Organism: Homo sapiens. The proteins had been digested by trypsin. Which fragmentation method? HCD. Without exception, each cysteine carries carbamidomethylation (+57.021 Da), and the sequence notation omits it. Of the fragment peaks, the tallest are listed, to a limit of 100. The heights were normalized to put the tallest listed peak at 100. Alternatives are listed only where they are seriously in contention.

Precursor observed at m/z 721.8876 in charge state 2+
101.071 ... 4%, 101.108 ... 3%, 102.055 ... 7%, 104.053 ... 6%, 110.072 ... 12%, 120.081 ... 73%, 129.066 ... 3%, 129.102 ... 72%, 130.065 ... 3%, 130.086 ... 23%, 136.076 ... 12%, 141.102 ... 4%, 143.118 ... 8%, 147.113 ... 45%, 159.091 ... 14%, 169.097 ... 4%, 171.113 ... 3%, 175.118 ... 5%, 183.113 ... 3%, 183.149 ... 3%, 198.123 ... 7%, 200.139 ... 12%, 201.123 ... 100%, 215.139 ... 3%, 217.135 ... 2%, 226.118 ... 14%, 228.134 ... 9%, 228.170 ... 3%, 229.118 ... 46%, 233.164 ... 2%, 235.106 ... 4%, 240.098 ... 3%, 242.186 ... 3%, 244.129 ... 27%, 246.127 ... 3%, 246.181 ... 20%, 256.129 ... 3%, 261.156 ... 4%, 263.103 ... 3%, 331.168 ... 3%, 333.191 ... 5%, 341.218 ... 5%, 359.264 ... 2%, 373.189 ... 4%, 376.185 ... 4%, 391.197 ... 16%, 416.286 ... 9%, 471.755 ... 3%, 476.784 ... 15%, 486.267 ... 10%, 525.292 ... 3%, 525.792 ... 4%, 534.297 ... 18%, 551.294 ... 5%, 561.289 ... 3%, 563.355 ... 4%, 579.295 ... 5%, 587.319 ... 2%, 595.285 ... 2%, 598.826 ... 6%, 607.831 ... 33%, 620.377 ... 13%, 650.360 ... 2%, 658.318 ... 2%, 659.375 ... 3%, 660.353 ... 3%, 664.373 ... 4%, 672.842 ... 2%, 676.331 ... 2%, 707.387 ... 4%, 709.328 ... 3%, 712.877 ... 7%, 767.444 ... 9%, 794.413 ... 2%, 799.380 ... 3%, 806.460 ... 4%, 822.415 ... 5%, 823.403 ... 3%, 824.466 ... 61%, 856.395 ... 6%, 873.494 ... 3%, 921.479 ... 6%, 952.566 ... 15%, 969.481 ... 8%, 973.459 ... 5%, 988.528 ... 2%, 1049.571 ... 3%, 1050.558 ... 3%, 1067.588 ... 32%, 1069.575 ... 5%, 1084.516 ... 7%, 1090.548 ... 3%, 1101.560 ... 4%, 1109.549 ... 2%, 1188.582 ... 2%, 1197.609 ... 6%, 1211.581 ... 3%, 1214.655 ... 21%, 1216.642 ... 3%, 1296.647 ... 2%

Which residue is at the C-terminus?
Lysine (K)

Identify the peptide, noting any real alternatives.
DIFN(+0.98)KGFGFGLVK, probability 99%

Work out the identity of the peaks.
147.113: y(1) | 246.181: y(2) | 359.264: y(3) | 416.286: y(4) | 563.355: y(5) | 620.377: y(6) | 767.444: y(7) | 824.466: y(8) | 952.566: y(9) | 476.784: y(9)++ | 1067.588: y(10) | 534.297: y(10)++ | 1214.655: y(11) | 607.831: y(11)++ | 664.373: y(12)++ | 229.118: b(2) | 376.185: b(3) | 676.331: b(6) | 823.403: b(7) | 1084.516: b(10) | 129.102: y(1)-H2O | 130.086: y(1)-NH3 | 228.170: y(2)-H2O | 1050.558: y(10)-NH3 | 658.318: b(6)-H2O | 201.123: a(2) | 712.877: precursor-H2O++ | 143.118: internal GL-CO | 171.113: internal GL | 235.106: internal FN(+0.98)-CO | 244.129: internal N(+0.98)K | 263.103: internal FN(+0.98) | 333.191: internal KGF | 391.197: internal FN(+0.98)K | 101.108: Imm-K | 120.081: Imm-F

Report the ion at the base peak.
The annotation at m/z 201.123 is a(2), which stands for the first 2 residues (DI), charge 1+, minus CO.